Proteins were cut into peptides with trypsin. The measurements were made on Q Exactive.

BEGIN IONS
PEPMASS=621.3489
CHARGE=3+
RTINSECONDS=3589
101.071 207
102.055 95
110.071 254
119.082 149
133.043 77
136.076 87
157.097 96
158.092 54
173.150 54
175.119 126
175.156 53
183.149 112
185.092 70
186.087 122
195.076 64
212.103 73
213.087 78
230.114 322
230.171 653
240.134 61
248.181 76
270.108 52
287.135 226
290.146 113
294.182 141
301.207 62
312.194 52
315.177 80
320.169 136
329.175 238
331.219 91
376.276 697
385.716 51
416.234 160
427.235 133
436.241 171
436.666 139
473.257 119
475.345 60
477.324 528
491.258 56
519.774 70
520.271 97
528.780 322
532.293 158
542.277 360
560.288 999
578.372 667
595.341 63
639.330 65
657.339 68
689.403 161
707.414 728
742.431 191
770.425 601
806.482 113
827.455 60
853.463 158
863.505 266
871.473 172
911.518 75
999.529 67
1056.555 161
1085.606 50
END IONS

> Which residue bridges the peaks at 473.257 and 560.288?
The separation is 87.031, consistent with serine (S) at residue mass 87.032.

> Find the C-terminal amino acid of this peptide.
It is lysine (K).

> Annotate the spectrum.
376.276	y1 +K(tmt)
477.324	y2 +T
578.372	y3 +T
707.414	y4 +E
806.482	y5 +V
863.505	y6 +G
301.207	b1 +(tmt)-A
416.234	b2 +D
473.257	b3 +G
560.288	b4 +S
657.339	b5 +P
770.425	b6 +I
871.473	b7 +T
999.529	b8 +Q
1056.555	b9 +G
689.403	y4-H2O
542.277	b4-H2O
639.330	b5-H2O
853.463	b7-H2O
532.293	a4
742.431	a6
157.097	int. GV
158.092	int. QG-CO
185.092	int. SP
186.087	int. QG
212.103	int. TQ-H2O
230.114	int. TQ
287.135	int. TQG
294.182	int. PIT-H2O
312.194	int. PIT
101.071	immonium Q
102.055	immonium E
230.171	whole tag

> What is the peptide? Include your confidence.
(tmt)-ADGSPITQGVETTK(tmt)
Match probability: 99%

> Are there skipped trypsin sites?
There are none.

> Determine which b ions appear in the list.
b1, b2, b3, b4, b5, b6, b7, b8 and b9.

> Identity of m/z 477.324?
The m/z 477.324 peak is y2, meaning the last 2 residues (TK), charge 1+.